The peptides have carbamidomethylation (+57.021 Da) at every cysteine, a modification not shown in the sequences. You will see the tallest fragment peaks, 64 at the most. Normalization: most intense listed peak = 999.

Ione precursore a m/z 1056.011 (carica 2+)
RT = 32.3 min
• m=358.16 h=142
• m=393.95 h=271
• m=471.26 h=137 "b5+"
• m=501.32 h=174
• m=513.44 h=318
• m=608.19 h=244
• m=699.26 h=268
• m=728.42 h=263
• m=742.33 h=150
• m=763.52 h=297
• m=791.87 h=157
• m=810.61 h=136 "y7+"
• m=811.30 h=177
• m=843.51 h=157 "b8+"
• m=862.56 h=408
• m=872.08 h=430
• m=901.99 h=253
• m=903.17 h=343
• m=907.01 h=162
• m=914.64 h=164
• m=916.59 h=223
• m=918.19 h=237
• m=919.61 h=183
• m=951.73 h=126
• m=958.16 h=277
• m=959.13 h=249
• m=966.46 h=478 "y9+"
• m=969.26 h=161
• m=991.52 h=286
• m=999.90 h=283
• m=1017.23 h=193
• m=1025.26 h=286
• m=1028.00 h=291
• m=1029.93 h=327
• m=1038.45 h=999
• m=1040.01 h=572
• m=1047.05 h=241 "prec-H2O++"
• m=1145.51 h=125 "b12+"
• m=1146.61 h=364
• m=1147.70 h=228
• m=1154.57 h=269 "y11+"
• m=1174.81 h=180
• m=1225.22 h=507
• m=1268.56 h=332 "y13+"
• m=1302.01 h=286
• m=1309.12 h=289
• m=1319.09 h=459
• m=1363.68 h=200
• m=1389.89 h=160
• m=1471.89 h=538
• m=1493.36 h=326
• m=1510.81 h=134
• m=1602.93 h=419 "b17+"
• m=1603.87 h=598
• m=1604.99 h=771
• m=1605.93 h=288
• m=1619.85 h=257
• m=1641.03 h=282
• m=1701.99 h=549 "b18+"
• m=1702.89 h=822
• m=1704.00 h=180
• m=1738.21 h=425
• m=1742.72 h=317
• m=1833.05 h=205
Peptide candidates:
1) KGLATLCVGGGMGVSTIVEM[Oxidation]D - 90%
Modifications: oxidation on M20
Elemental formula: C87H151N23O31S3
Monoisotopic mass: 2110.0108 Da
Cleavages seen: 7 of 20
Protein: Acetyl-CoA acetyltransferase (B2M23_01195, A0AAC9QRC8)
Position in protein: 373-393
Taxon: Eubacterium limosum
Order taken from the database: K1-T5, L6-V8, G11-M12, G13-V14, S15-I17, E19-D21

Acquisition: The sample derives from Eubacterium limosum. Conditions of this sample: strain: ATCC 8486; genome: CP019962.1; material: cells; treatment: gamma-butyrobetaine as growth substrate; dose: 50 mM; medium: defined anaerobic low salt medium. Digestion protease: trypsin. Instrument for these spectra: Orbitrap Fusion. MS2 resolution: low (0.5 m/z tolerance).